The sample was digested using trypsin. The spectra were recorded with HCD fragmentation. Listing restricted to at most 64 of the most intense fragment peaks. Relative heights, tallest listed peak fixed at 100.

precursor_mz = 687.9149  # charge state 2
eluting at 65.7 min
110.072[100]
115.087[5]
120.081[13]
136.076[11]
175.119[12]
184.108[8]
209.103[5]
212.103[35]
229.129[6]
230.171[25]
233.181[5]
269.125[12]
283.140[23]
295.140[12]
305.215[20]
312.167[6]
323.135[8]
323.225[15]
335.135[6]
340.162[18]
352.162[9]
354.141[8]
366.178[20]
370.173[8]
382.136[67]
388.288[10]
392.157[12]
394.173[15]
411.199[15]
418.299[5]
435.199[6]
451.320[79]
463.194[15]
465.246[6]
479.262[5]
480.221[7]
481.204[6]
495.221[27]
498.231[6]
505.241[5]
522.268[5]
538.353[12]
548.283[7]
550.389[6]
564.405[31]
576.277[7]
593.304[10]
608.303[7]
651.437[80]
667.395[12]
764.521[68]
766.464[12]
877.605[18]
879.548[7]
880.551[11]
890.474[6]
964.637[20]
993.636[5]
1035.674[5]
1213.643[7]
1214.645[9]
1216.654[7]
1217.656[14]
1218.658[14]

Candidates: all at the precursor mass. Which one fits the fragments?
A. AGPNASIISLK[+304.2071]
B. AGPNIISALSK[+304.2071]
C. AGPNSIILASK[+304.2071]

AGPNASIISLK[+304.2071], labeled A.

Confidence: 90%
Peak labels: {"int GPN": 269.125, "int PNA": 283.140, "whole tag": 305.215, "a4": 312.167, "b4-NH3": 323.135, "b4": 340.162, "int PNAS": 370.173, "b5-NH3": 394.173, "b5": 411.199, "y1": 451.320, "b6-H2O": 480.221, "b6-NH3": 481.204, "b6": 498.231, "y2": 564.405, "b7-H2O": 593.304, "y3": 651.437, "y4": 764.521, "y5": 877.605, "y6": 964.637, "y7": 1035.674}